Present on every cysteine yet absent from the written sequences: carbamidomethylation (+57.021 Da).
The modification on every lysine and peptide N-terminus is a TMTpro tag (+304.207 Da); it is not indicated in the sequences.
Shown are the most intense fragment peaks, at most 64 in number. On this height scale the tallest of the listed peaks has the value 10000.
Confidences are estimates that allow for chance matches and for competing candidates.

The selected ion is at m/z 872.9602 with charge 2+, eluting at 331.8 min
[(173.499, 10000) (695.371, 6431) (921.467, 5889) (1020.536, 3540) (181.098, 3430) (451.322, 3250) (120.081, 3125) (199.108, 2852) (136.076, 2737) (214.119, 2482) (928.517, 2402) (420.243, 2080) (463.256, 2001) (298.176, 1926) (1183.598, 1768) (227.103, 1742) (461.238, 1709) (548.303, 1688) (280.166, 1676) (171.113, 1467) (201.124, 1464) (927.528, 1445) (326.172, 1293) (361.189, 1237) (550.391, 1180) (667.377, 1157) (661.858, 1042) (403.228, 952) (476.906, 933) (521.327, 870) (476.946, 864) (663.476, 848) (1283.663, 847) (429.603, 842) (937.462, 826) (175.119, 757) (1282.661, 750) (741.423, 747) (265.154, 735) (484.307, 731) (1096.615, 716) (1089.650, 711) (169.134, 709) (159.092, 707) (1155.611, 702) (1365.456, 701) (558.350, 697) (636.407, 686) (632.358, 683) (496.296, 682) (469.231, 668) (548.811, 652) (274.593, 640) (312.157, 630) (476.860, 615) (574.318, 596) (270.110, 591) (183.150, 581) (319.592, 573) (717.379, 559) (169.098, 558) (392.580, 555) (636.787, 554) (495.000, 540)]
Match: DQFPEVYVPTVF (confidence 0.99)
Modified residues: only the fixed ones
Monoisotopic mass: 1743.9044 Da
Error: +0.8 ppm
Intensity explained: 41%
Bond coverage: 8 of 11
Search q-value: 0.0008
Measured neutral mass: 1743.906 Da
Cleavage: one end was not made by the enzyme
Residues the ladder does not order: P4-E5, P9-T10, V11-F12
What each peak is: imm F = 120.081, imm Y = 136.076, y2 = 265.154, internal VPT-H2O = 280.166, internal VPT = 298.176, internal PEV = 326.172, b1 = 420.243, internal YVPT = 461.238, y4 = 463.256, b2 = 548.303, a3 = 667.377, b3 = 695.371, b5 = 921.467, b6 = 1020.536, a7 = 1155.611, b7 = 1183.598, b8 = 1282.661, b8 M+1 = 1283.663

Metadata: The material is from Mus musculus. Proteins were proteolysed with trypsin. Measured on Orbitrap Fusion (HCD).